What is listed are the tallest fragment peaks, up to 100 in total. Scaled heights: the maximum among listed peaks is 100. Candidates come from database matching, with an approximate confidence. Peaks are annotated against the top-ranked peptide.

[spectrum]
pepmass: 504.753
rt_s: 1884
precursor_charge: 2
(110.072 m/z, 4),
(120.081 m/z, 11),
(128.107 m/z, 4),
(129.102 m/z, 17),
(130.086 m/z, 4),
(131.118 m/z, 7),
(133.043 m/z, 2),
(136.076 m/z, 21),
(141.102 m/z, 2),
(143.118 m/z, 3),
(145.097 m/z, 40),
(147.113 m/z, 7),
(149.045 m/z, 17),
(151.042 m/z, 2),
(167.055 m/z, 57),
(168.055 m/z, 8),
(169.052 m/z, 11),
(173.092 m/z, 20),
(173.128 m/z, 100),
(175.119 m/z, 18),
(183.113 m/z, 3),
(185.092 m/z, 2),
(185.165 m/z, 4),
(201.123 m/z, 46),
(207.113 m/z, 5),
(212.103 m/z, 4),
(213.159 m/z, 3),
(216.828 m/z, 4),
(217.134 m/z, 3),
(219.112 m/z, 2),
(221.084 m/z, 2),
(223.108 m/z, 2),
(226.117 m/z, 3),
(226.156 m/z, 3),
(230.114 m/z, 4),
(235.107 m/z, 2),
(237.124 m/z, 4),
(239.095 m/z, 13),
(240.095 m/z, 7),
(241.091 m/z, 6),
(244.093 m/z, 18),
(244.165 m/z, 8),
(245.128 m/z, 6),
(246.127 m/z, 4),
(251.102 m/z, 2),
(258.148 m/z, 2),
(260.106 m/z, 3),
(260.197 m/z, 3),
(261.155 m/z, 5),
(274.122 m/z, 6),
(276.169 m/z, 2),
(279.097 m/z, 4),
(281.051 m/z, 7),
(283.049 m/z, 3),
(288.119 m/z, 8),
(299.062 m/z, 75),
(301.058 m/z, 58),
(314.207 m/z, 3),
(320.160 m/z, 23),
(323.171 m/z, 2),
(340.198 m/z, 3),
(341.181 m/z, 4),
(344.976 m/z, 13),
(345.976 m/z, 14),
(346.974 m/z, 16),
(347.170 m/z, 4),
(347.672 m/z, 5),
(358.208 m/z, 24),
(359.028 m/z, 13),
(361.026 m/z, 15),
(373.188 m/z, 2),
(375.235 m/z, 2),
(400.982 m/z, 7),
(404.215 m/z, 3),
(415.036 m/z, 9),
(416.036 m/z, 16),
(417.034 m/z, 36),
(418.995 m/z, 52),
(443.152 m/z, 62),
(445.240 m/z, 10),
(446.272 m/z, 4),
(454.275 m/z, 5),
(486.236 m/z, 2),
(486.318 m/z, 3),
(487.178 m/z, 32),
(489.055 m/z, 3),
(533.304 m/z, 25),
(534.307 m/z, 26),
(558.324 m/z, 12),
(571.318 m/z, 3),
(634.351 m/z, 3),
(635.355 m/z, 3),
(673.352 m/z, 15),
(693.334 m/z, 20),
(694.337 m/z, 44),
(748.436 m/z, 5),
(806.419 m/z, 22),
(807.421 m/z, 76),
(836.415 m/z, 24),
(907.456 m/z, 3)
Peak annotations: {"147.113": "y1 +K", "261.155": "y2 +N", "358.208": "y3 +P", "445.240": "y4 +S", "558.324": "y5 +L", "673.352": "y6 +D", "836.415": "y7 +Y", "907.456": "y8 +A", "173.092": "b2 +TA", "129.102": "y1-H2O", "130.086": "y1-NH3", "340.198": "y3-H2O", "341.181": "y3-NH3", "145.097": "a2", "136.076": "immonium Y"}
Candidates:
  TAYDLSPNK 90%
Formula: C44H69N11O16 | Theoretical neutral mass: 1007.4924 Da | Matched intensity: 15% | Bonds covered: 8 of 8 | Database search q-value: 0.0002 | Neutral mass: 1007.491 Da | Stretches of unproven order: none

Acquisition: Biological source: Phaffia rhodozyma. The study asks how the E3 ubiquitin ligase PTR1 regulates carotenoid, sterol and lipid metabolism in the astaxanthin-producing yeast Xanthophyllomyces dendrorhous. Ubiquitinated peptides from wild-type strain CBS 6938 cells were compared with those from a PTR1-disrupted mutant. Sample details: strain: CBS 6938; genotype: wild type; material: cells; time: 12 h culture; extract: K-ε-GG ubiquitin remnant peptide enrichment. The digest was prepared with trypsin. For these measurements the instrument was Q Exactive HF-X and fragmentation was done by HCD.